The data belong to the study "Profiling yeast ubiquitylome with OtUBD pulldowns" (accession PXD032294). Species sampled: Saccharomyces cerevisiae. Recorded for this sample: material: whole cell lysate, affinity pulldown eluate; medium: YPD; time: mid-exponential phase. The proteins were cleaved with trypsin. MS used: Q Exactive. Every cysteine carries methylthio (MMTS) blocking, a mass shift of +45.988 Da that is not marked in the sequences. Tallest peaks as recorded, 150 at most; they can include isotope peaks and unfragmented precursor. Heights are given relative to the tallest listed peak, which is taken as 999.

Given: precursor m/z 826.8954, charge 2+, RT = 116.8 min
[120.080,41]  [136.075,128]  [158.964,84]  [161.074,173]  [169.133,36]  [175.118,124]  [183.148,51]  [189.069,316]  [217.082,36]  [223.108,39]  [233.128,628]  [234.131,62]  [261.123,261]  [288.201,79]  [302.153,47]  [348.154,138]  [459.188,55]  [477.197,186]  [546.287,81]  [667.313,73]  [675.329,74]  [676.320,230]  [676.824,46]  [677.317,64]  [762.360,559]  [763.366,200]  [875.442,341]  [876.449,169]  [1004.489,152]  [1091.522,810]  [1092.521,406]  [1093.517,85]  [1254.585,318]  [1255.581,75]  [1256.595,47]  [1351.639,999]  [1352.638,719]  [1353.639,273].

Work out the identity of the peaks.
y11 = 1351.639, y9 = 1091.522, y11 iso1 = 1352.638, int(PY-CO) = 233.128, y6 = 762.360, y9 iso1 = 1092.521, y7 = 875.442, y10 = 1254.585, b2 = 189.069, y11 iso2 = 1353.639, int(PY) = 261.123, y11^2+ = 676.320, y6 iso1 = 763.366, int(PYSE) = 477.197, a2 = 161.074, y7 iso1 = 876.449, y8 = 1004.489, int(PYS) = 348.154, Imm-Y = 136.075, y1 = 175.118, y9 iso2 = 1093.517, y4 = 546.287, y2 = 288.201, y10 iso1 = 1255.581, y5 = 675.329, y11-H2O^2+ = 667.313, int(PYSEIS) = 677.317, int(PY-CO) iso1 = 234.131, y10 iso2 = 1256.595, b3 = 302.153, y11^2+ iso1 = 676.824, int(SE) = 217.082

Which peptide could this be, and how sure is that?
GMIPYSEISEEEIR
Chance of being right: 0.99